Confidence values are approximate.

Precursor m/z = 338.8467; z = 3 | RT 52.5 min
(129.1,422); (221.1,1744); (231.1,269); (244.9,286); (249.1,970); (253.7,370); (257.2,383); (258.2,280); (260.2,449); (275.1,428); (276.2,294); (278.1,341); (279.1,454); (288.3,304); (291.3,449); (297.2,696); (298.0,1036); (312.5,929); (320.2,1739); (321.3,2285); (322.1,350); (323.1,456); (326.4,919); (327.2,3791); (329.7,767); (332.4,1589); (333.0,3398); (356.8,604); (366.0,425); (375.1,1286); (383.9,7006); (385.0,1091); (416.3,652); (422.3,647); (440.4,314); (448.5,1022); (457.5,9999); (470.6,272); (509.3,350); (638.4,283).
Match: TFKESFQK (prob. 0.99)
Modifications: none
Molecular formula: C47H71N11O14
Theoretical neutral mass: 1013.5182 Da
Precursor error: +0.1 ppm
Intensity explained: 53%
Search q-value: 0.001
Order not fixed by the main ion series: Q7-K8
Peak labels:
221.1	a2
231.1	b2-H2O
249.1	b2
253.7	b4++
275.1	y2
297.2	b5++
333.0	precursor-H2O+++
383.9	y6++
422.3	y3
457.5	y7++
509.3	y4
638.4	y5

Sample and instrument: Recorded for this sample: organism: Lentimonas sp; material: cells; extract: soluble proteins, in-gel tryptic digest. The protein sample was treated with trypsin for digestion. How were the spectra acquired? On LTQ Orbitrap, using CID. Fragments were measured at unit resolution, so match them within 0.5 m/z.